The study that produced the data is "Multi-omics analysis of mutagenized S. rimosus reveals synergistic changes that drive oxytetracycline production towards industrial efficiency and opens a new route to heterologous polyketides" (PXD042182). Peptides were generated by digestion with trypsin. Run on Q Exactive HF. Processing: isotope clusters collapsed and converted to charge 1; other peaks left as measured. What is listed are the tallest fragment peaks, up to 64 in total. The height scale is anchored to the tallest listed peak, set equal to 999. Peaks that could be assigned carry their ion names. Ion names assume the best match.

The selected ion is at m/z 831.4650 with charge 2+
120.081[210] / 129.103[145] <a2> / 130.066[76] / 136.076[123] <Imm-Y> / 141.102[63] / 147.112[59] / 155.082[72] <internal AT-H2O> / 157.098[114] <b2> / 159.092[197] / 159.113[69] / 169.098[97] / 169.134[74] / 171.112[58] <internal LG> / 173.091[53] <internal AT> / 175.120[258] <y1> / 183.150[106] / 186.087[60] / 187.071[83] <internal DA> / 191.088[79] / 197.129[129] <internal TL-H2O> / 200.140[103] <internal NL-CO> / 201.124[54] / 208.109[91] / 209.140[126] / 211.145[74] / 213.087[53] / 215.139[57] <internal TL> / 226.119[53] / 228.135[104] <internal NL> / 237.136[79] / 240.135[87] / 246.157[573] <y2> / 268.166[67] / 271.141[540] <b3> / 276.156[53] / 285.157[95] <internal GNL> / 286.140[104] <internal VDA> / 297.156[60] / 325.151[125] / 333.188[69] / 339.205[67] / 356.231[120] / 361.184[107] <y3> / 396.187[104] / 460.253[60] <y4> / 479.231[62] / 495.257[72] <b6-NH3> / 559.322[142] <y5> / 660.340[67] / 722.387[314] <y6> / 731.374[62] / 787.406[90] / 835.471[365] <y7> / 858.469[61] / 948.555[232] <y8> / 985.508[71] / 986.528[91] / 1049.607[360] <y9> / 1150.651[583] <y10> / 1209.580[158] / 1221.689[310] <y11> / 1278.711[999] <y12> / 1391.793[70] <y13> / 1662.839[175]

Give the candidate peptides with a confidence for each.
1. VGNLGATTLLYVVDAR	secure, 99%

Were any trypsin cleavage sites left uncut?
No site was missed.

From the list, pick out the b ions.
b2 and b3.

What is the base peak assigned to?
The peak at m/z 1278.711 is y12: the last 12 residues (GATTLLYVVDAR), charge 1+.

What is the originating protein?
Arginine--tRNA ligase (argS3, A0ABY3Z4H3), residues 339 to 354.